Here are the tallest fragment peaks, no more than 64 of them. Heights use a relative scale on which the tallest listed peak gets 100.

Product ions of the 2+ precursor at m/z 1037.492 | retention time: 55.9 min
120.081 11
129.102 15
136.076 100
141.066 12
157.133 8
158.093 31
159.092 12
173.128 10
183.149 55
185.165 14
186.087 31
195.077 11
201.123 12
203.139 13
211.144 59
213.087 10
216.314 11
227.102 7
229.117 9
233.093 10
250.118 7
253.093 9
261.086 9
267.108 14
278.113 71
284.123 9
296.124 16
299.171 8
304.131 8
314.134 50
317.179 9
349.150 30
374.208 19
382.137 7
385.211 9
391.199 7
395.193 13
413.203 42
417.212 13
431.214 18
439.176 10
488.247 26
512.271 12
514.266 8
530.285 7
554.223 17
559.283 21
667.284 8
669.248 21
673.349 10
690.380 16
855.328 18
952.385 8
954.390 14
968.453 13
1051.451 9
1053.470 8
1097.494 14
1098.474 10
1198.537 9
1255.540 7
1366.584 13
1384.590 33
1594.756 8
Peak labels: 203.139 y2 +AI | 317.179 y3 +N | 690.380 y6 +PLY | 431.214 b4 | 530.285 b5 +V | 968.453 b8 +WDH | 1097.494 b9 +E | 1198.537 b10 +T | 1255.540 b11 +G | 1384.590 b12 +E | 1594.756 b14 +PL | 299.171 y3-H2O | 673.349 y6-NH3 | 213.087 b2-H2O | 314.134 b3-H2O | 413.203 b4-H2O | 512.271 b5-H2O | 1366.584 b12-H2O | 284.123 GEP internal | 349.150 YNA internal | 374.208 PLY internal | 382.137 DHE internal | 391.199 LYN internal | 439.176 WDH internal | 488.247 PLYN internal | 136.076 Imm-Y | 159.092 Imm-W
Best candidate: ETTVVWDHETGEPLYNAI
Match probability: 99%
Not ruled out: n/a
Mods: none
Molecular formula: C93H136N22O32
Monoisotopic mass: 2072.9691 Da
Bonds covered: 10 of 17
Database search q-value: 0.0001
Peptide ends: one end was not made by the enzyme

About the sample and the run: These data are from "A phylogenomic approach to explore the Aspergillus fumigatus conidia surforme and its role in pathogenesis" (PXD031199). The sample: material: conidial surface peptides (trypsin shaving); medium: potato dextrose agar. The protease used was trypsin. The spectra were recorded on Q Exactive HF.